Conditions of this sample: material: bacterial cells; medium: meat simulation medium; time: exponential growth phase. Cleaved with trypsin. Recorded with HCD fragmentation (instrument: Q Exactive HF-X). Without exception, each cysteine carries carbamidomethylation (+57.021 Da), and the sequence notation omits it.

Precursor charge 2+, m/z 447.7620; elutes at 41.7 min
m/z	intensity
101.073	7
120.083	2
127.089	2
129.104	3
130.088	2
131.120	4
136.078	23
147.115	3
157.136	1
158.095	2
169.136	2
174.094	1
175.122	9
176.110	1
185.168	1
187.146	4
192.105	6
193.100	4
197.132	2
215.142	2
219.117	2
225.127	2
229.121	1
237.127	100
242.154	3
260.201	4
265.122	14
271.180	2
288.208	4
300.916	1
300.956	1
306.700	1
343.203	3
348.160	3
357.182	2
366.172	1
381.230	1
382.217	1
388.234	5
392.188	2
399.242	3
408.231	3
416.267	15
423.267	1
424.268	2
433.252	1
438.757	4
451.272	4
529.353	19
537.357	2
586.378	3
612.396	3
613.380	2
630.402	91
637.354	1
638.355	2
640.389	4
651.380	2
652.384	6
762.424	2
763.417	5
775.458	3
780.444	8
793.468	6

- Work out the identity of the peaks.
  - immonium Q, 101.073
- immonium Y, 136.078
- y1-NH3, 158.095
- y1, 175.122
- internal TI-CO, 187.146
- internal TI-H2O, 197.132
- internal TI, 215.142
- a2, 237.127
- internal IQ, 242.154
- b2, 265.122
- y2-NH3, 271.180
- y2, 288.208
- y5-H2O^2, 306.700
- internal TIQ, 343.203
- b3-H2O, 348.160
- b3, 366.172
- y6-H2O^2, 388.234
- y3-NH3, 399.242
- y3, 416.267
- parent-H2O^2, 438.757
- y4, 529.353
- y5-H2O, 612.396
- y5-NH3, 613.380
- y5, 630.402
- y6-H2O, 775.458
- y6, 793.468

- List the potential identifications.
  TYTIQLR
Probability: 99%
Next best: none